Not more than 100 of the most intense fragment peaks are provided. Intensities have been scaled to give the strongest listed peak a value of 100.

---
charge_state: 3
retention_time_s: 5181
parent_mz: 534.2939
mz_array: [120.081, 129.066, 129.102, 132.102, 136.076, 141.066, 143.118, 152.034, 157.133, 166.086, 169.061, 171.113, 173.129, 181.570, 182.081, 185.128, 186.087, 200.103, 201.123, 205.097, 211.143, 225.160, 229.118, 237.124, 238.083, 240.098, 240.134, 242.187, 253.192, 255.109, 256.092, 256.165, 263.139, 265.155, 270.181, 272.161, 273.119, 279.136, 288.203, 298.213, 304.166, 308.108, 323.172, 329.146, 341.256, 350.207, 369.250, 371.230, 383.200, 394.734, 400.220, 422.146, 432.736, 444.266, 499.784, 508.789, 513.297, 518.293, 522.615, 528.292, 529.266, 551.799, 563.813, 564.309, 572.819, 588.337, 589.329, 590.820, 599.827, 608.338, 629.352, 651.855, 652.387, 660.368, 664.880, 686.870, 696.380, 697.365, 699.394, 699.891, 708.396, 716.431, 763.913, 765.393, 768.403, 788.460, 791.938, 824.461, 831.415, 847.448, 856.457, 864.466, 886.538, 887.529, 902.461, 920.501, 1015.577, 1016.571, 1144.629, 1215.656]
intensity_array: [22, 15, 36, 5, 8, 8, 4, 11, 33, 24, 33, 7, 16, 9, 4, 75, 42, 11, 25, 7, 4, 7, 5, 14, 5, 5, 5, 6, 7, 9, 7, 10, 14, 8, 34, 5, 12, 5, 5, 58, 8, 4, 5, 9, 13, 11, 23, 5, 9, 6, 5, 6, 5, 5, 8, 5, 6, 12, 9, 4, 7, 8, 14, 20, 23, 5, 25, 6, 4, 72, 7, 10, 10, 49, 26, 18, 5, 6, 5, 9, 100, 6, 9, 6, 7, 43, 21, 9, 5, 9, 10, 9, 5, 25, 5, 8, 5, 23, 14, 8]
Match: GQSLAQEVKAATERL
Match confidence: 99%
Also possible: none close
Error: +1.1 ppm; Bond coverage: 12 of 14; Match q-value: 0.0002; Residues whose order the peaks leave open: G1-Q2, T12-E13
Fragment annotation: 132.102 y1; 157.133 internal-LA-CO; 169.061 b2-NH3; 173.129 internal-SL-CO; 185.128 internal-LA; 186.087 b2; 200.103 internal-AQ; 201.123 internal-SL; 229.118 internal-EV; 255.109 b3-H2O; 256.092 b3-NH3; 272.161 internal-SLA; 273.119 b3; 288.203 y2; 329.146 internal-AQE; 394.734 y7 2+; 400.220 y3-NH3; 444.266 y8 2+; 499.784 y9-H2O 2+; 508.789 y9 2+; 518.293 y4; 528.292 precursor-H2O 3+; 563.813 y10-H2O 2+; 564.309 y10-NH3 2+; 572.819 y10 2+; 589.329 y5; 599.827 y11-NH3 2+; 608.338 y11 2+; 660.368 y6; 664.880 y12 2+; 699.394 y13-H2O 2+; 708.396 y13 2+; 763.913 y14-NH3 2+; 788.460 y7; 887.529 y8; 1016.571 y9; 1144.629 y10

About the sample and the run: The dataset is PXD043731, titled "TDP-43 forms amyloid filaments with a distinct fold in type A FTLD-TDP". Derived from Homo sapiens. Proteolysis: chymotrypsin. Spectra were acquired by HCD fragmentation; the instrument was Orbitrap Eclipse.